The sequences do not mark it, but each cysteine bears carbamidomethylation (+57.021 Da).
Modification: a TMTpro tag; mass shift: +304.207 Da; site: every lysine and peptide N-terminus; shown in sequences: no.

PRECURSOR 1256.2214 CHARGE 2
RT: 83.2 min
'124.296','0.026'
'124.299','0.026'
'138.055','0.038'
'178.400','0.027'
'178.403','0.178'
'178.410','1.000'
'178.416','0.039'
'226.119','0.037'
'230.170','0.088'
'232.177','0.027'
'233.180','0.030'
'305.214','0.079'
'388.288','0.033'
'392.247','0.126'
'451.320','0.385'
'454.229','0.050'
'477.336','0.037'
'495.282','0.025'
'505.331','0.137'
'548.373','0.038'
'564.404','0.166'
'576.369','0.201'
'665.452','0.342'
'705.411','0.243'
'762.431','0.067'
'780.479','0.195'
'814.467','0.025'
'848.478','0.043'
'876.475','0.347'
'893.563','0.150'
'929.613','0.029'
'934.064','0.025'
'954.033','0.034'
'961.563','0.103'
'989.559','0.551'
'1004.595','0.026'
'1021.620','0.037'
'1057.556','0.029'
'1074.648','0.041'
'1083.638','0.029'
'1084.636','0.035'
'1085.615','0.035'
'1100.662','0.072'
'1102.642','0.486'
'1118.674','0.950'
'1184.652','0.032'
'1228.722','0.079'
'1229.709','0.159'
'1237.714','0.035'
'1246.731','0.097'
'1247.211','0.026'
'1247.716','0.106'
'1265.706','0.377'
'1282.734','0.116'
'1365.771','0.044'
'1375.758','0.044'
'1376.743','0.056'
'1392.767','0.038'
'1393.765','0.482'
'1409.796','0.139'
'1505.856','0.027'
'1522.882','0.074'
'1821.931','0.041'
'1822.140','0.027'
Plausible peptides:
- SLAEGNLLYQPQLDTLK | 0.99
Modifications: only the fixed ones | Chemical formula: C101[13C]14H189N23[15N]4O34 | Calculated mass: 2510.4241 Da | Matched intensity: 78% | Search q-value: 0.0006 | Protein: Vacuolar protein sorting-associated protein 37B (VPS37B, Q9H9H4) | Protein positions: 54-70 | Residues the ladder does not order: none
Annotation:
mz,ion
226.119,QP internal
305.214,cleaved tag
392.247,b1
451.320,y1
454.229,PQLD internal
477.336,a2
505.331,b2
548.373,a3
564.404,y2
576.369,b3
665.452,y3
705.411,b4
762.431,b5
780.479,y4
848.478,a6
876.475,b6
893.563,y5
961.563,a7
989.559,b7
1004.595,y6-NH3
1021.620,y6
1074.648,a8
1084.636,b8-H2O
1085.615,b8-NH3
1100.662,y7-H2O
1102.642,b8
1118.674,y7
1228.722,y8-H2O
1229.709,y8-NH3
1237.714,a9
1246.731,y8
1247.211,precursor-H2O++
1247.716,precursor-NH3++
1265.706,b9
1365.771,a10
1375.758,b10-H2O
1376.743,b10-NH3
1392.767,y9-NH3
1393.765,b10
1409.796,y9
1505.856,y10-NH3
1522.882,y10

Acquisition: Organism(s): Homo sapiens. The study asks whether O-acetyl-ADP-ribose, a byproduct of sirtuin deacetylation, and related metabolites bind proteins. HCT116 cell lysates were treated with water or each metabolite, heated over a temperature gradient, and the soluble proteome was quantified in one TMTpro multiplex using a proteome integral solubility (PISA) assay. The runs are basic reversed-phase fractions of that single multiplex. Recorded for this sample: strain: HCT116; material: cell lysate; extract: soluble fraction after 48-58 °C heat gradient; multiplexed treatments: water control, O-acetyl-ADP-ribose, ADP-ribose, nicotinamide, NAD, AMP (1 mM each). For digestion, trypsin was used. Mass spectrometer: Orbitrap Fusion Lumos. Fragmentation method: HCD.